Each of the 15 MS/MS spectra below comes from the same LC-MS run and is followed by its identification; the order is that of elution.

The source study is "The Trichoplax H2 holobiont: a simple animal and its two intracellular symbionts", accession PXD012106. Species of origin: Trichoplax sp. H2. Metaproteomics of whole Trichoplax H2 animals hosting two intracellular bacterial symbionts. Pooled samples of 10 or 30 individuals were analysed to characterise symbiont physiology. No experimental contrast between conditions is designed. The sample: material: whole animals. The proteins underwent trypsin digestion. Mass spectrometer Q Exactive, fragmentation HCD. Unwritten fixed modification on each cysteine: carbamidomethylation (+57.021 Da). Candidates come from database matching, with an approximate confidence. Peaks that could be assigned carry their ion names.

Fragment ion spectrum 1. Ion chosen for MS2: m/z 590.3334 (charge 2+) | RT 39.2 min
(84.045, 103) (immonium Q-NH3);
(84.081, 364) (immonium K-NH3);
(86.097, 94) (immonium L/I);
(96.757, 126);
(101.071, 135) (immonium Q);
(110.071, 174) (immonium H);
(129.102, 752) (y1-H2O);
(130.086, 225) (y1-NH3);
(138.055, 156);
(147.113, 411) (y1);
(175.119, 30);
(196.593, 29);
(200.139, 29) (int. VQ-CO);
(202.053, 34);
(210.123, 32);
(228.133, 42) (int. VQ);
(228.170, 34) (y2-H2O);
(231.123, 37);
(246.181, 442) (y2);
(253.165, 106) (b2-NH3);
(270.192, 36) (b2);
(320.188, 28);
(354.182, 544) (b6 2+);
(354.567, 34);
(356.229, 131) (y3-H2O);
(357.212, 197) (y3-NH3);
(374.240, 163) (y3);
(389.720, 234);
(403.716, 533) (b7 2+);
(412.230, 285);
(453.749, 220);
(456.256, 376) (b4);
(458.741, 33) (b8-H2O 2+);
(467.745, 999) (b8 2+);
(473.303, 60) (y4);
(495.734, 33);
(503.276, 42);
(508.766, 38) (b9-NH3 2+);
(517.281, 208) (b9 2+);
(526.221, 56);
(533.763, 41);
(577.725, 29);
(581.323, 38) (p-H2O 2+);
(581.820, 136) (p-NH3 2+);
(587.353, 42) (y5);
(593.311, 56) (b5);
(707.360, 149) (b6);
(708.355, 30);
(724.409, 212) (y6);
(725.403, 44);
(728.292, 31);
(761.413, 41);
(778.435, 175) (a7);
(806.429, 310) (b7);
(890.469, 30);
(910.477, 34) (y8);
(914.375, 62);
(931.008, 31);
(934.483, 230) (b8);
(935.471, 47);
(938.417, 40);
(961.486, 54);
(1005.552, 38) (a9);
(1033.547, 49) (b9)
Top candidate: IRADHNVQVK
Certainty: 99%
Bond coverage: 7 of 9; From protein: K Homology domain-containing protein (TRIADDRAFT_26766, B3S083)

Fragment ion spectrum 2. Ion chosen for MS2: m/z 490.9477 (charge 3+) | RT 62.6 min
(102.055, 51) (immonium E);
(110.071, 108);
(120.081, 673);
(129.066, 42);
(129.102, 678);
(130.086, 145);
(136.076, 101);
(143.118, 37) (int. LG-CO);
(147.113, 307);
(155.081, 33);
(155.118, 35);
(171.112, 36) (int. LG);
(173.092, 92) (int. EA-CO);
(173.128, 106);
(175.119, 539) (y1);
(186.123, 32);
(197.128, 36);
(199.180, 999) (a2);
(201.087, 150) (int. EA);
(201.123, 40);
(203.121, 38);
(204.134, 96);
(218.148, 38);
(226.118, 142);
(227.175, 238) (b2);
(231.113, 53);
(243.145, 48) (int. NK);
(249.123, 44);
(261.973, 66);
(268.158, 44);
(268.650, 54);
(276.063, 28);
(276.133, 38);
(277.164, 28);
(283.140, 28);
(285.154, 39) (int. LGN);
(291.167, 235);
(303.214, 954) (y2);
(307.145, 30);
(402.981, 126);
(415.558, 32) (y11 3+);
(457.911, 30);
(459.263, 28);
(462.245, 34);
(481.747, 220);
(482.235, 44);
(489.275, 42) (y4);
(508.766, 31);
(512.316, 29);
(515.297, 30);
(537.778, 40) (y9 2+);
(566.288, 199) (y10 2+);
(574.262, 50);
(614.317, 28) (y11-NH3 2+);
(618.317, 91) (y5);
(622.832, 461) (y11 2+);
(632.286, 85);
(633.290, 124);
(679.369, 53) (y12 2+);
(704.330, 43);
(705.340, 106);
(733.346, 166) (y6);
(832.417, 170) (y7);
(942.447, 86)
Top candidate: IILGNKVDEADKR
Certainty: 99%
Bond coverage: 10 of 12; From protein: Ras-related protein Rab-10 (TRIADDRAFT_50496, B3S2N9)

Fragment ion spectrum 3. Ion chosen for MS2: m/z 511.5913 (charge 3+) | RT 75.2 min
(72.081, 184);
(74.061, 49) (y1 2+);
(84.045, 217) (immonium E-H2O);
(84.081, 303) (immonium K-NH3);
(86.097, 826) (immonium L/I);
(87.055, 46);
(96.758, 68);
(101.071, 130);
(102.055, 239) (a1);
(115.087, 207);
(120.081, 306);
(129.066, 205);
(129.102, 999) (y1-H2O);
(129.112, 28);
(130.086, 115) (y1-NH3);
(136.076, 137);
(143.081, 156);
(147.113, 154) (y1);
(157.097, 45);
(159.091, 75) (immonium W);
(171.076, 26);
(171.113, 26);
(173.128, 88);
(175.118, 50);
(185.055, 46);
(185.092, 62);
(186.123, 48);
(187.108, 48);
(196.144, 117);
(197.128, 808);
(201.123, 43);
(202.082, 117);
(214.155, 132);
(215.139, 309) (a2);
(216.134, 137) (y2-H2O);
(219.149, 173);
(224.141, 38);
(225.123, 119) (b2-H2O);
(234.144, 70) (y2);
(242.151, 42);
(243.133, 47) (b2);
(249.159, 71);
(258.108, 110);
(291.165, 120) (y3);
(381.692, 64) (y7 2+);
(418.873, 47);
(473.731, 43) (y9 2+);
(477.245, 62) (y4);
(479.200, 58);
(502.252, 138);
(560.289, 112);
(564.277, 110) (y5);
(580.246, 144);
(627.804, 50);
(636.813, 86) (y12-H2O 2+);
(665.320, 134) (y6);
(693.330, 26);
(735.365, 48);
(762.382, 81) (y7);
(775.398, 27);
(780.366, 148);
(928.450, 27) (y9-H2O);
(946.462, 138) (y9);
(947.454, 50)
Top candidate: EIESKPSPTSWGSK
Certainty: 99%
Bond coverage: 9 of 13; From protein: Actin-related protein 2/3 complex subunit (TRIADDRAFT_60814, B3S988)
Apparently also in the isolation window: QISLTSCGR [z=2] - 175.118 is y1 | 242.151 is b2 | 479.200 is y4 | 580.246 is y5 | 693.330 is y6 | 780.366 is y7

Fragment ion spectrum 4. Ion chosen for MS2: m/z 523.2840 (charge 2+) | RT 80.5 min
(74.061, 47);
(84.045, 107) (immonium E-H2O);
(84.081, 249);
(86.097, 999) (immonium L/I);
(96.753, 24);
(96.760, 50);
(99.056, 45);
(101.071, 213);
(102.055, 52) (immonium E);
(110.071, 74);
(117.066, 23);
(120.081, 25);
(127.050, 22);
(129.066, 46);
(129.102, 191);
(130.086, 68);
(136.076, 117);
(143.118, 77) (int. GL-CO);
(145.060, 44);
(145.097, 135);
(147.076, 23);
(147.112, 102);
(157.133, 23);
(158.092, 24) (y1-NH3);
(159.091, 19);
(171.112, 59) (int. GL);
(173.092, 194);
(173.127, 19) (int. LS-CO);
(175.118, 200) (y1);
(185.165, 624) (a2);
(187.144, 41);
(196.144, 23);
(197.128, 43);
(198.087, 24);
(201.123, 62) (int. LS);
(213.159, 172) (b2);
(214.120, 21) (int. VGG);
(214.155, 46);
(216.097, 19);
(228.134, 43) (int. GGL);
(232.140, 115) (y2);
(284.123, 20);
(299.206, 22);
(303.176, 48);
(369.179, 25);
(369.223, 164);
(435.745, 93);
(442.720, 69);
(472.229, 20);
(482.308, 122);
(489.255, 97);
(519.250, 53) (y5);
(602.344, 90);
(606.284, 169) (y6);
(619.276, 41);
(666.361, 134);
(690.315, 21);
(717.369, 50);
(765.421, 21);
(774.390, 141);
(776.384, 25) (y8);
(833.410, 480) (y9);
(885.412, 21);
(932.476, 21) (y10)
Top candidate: LVGGLSSAEGR
Certainty: 98%
Bond coverage: 7 of 10; From protein: Sortilin-related receptor (TRIADDRAFT_62104, B3SCU9)

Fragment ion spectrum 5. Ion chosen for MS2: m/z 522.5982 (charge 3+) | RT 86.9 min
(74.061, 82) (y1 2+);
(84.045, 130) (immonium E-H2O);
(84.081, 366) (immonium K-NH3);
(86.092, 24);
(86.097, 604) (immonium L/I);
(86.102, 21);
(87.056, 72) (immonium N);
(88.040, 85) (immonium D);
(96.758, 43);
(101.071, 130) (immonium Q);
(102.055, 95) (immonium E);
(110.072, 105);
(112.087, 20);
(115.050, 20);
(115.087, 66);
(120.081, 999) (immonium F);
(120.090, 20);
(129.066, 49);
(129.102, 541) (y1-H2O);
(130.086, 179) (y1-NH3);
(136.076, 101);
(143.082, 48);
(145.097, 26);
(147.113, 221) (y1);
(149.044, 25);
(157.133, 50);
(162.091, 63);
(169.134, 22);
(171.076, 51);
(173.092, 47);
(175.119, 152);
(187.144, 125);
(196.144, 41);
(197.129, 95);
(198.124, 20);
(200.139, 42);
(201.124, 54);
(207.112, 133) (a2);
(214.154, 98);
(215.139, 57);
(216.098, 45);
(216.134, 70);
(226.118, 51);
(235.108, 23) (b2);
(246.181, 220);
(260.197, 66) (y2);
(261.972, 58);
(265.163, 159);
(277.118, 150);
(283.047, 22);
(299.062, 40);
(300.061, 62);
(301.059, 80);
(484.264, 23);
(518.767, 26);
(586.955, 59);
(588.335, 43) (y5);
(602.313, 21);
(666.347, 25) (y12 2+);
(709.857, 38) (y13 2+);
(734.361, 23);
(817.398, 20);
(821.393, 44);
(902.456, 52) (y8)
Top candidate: FSDSKVNEAAEQIK
Certainty: 90%
Bond coverage: 6 of 13; From protein: Succinate--CoA ligase [GDP-forming] subunit beta, mitochondrial (TRIADDRAFT_55336, B3RUL6)

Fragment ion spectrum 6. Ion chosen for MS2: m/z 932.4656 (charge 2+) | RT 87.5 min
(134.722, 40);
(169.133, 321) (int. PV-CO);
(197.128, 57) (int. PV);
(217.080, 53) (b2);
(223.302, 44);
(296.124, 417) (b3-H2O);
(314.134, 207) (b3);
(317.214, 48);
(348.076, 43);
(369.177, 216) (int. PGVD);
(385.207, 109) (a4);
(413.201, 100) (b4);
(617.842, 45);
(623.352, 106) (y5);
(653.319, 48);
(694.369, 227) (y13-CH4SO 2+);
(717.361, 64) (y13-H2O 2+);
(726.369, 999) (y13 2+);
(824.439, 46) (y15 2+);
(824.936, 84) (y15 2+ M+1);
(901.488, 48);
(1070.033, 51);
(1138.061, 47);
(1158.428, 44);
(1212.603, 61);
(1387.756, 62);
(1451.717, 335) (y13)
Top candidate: DTPVPGVDQGM(ox)KPHELK
Certainty: 90%
Bond coverage: 4 of 16; From protein: Solute carrier family 25 member 43 (TRIADDRAFT_36034, B3RW99)

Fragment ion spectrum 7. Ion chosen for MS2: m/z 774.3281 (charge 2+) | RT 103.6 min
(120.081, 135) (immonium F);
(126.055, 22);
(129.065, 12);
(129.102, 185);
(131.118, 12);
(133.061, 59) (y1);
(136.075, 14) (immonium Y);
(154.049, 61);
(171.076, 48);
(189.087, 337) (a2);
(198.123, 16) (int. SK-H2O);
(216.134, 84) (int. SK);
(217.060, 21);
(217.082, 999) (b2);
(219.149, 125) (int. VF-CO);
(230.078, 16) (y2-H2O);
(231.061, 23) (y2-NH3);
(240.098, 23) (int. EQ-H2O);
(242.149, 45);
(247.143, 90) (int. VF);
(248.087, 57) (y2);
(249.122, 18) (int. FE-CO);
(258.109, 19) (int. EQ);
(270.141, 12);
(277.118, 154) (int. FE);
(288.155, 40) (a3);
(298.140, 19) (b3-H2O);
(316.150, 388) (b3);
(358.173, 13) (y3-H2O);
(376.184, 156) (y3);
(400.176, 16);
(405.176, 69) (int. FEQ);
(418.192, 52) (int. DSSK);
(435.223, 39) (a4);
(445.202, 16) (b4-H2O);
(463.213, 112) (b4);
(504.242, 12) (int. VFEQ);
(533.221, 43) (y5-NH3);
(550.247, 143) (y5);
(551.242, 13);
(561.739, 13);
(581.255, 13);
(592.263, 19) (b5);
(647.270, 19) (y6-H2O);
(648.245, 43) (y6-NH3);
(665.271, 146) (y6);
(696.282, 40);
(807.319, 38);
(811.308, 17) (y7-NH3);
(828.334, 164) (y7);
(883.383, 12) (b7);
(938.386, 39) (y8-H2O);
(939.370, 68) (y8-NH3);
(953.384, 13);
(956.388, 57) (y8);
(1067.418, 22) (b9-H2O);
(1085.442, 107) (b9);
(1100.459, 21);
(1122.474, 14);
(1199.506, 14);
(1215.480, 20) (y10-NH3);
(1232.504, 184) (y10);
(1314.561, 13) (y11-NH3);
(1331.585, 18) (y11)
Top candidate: SEVFEQYDSSKDN
Certainty: 99%
Bond coverage: 11 of 12; From protein: 30S ribosomal protein S3, chloroplastic (TRIADDRAFT_38207, B3S7B3)

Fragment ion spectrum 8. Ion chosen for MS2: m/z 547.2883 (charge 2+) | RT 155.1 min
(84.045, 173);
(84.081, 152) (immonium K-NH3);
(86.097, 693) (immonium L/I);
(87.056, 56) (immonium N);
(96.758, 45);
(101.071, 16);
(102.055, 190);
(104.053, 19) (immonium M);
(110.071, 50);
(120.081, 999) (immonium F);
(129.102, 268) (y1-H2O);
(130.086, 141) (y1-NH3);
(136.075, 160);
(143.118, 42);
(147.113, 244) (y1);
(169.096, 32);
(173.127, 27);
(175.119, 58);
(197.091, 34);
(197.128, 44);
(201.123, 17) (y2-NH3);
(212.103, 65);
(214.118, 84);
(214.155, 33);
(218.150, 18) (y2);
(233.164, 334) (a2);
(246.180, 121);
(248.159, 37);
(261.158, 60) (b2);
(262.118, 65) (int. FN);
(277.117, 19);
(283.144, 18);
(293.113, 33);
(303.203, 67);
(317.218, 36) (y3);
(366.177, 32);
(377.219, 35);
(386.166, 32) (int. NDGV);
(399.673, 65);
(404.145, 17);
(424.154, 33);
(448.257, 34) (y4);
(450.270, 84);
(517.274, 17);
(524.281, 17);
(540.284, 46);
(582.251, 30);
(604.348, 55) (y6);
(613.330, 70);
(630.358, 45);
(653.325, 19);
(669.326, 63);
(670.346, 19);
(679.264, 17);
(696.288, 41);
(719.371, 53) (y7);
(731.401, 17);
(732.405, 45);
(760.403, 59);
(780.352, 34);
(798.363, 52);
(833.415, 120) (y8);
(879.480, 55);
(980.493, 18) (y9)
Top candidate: LFNDGVMVAK
Certainty: 99%
Bond coverage: 8 of 9; From protein: Plectin/eS10 N-terminal domain-containing protein (TRIADDRAFT_36386, B3S5Q3)
Apparently also in the isolation window: QLKGNEPNFYFGVK [z=3] - 246.180 is y2 | 303.203 is y3 | 450.270 is y4 | 613.330 is y5 | 760.403 is y6

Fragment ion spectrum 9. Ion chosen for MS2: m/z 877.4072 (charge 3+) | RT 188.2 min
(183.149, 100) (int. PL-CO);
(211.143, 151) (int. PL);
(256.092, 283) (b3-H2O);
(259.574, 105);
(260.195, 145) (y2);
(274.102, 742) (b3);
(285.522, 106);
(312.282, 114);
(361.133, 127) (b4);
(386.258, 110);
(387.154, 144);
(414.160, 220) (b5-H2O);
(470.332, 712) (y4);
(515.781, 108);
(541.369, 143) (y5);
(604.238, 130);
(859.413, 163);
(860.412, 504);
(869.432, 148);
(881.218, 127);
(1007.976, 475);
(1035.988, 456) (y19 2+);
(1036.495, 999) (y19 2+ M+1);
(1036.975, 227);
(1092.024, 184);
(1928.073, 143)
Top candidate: SADSAQGGNEQEEEKAEEEAAPLIK
Certainty: 90%
Bond coverage: 6 of 24; From protein: Translocon-associated protein subunit alpha (TRIADDRAFT_63858, B3RVF4)

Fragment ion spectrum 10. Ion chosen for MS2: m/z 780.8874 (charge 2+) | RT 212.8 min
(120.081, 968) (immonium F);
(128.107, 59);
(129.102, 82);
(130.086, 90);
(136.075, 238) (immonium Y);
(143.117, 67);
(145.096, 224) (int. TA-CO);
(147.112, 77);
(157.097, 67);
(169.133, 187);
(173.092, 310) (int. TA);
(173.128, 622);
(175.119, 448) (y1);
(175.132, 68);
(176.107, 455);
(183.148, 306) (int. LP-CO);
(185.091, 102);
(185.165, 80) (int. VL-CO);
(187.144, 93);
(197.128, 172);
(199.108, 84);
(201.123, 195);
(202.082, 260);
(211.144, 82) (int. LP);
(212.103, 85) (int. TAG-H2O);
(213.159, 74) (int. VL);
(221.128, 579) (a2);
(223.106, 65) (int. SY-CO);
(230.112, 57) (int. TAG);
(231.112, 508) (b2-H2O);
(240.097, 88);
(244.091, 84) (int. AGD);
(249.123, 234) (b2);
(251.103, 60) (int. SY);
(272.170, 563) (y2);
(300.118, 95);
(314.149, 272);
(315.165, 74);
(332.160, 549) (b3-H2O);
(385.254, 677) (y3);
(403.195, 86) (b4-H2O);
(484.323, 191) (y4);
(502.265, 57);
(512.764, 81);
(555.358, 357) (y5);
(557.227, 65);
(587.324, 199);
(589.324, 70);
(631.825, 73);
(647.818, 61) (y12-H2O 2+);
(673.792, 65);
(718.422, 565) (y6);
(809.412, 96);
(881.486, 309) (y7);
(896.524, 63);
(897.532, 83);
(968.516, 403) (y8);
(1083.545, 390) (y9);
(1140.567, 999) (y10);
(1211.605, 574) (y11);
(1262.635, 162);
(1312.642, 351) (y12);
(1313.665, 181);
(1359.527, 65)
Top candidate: FTTAGDSYYAVLPR
Certainty: 99%
Bond coverage: 12 of 13; From protein: Uncharacterized protein (TRIADDRAFT_64278, B3S899)

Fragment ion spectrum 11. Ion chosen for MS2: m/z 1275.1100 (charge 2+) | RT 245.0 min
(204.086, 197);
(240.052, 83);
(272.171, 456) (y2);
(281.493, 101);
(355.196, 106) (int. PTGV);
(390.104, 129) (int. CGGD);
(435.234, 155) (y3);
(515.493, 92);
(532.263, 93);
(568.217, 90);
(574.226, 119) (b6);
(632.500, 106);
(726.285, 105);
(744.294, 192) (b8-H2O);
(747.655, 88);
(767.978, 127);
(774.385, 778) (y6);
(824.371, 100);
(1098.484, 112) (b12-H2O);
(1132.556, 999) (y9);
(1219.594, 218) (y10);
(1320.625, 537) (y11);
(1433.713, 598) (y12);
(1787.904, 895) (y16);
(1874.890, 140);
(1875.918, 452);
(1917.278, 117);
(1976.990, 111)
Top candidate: ACGGDLTSPTGVITSPNFPNQYPR
Certainty: 90%
Bond coverage: 9 of 23; From protein: Cubilin (TRIADDRAFT_53561, B3RPJ1)

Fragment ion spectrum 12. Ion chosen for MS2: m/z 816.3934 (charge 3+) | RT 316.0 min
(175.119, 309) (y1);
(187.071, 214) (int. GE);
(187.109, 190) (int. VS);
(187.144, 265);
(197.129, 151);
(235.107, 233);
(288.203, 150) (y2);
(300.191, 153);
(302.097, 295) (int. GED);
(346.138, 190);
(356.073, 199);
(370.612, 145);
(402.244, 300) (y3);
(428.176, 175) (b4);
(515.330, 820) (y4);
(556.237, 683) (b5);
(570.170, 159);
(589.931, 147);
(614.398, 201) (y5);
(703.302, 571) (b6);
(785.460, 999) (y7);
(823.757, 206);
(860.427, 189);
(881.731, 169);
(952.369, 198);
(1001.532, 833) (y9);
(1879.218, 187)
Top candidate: (pyro)-QSTQQFELTGEDVSEGNVINLR
Certainty: 90%
Bond coverage: 10 of 21; From protein: Thioredoxin-like protein 1 (TRIADDRAFT_30625, B3S7S6)

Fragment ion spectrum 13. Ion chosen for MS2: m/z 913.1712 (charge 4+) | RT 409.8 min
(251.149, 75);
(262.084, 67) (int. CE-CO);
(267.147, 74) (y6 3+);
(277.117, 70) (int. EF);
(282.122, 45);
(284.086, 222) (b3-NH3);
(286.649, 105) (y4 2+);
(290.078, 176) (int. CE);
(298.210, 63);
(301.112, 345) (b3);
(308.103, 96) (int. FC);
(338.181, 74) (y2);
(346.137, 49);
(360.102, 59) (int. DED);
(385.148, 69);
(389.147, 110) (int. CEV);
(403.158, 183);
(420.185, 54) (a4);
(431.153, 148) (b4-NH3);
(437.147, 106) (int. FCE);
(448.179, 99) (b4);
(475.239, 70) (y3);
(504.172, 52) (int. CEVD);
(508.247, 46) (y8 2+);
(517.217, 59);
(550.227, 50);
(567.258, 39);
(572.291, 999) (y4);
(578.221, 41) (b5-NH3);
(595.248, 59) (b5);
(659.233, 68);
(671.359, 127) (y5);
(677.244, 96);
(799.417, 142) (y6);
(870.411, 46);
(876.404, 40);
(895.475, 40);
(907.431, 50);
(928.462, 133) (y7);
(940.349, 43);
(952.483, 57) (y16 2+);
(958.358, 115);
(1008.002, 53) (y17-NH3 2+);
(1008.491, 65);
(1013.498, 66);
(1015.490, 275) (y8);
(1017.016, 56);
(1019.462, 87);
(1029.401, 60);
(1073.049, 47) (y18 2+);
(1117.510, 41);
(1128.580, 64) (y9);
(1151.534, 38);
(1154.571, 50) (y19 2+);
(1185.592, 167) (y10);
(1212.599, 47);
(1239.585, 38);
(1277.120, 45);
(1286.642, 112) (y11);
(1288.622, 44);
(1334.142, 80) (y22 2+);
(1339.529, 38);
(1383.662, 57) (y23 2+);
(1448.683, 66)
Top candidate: GNEFFCEVDEDYIQDKFNLTGLSEQVPHYR
Certainty: 99%
Bond coverage: 18 of 29; From protein: Casein kinase II subunit beta (TRIADDRAFT_6279, B3RP36)

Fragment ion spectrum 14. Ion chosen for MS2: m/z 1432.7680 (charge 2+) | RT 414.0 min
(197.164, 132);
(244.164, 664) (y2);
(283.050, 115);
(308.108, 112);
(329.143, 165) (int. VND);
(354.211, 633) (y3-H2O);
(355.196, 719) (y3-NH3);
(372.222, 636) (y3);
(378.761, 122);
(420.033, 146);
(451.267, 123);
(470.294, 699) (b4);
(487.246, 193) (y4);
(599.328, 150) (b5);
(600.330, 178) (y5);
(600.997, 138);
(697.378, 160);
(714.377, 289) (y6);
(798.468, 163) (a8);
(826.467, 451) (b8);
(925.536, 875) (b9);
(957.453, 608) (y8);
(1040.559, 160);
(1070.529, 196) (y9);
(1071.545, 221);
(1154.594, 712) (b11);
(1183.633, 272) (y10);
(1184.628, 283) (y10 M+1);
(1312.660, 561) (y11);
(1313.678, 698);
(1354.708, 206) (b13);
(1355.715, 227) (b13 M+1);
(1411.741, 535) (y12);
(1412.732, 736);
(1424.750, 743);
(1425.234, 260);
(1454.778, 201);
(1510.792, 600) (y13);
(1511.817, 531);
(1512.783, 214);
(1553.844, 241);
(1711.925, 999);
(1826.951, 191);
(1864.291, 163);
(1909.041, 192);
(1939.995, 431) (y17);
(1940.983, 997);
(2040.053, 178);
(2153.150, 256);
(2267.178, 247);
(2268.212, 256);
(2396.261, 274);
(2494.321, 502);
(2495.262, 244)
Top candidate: KIIDEGGLVNDSIVVELINENLDQPK
Certainty: 99%
Bond coverage: 16 of 25; From protein: Adenylate kinase (TRIADDRAFT_50996, B3SA53)

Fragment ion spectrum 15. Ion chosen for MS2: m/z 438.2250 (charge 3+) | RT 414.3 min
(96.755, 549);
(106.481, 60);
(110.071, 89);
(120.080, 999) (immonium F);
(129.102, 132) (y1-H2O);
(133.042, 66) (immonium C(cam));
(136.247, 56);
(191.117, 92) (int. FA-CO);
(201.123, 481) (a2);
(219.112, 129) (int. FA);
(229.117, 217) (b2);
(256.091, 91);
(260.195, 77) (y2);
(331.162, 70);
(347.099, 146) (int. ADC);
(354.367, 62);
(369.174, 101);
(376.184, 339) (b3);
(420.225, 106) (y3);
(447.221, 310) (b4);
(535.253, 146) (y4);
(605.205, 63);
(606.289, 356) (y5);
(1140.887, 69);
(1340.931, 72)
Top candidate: DLFAFIADCIK
Certainty: 99%
Bond coverage: 7 of 10; From protein: Phosphotransferase (TRIADDRAFT_50939, B3S8Y6)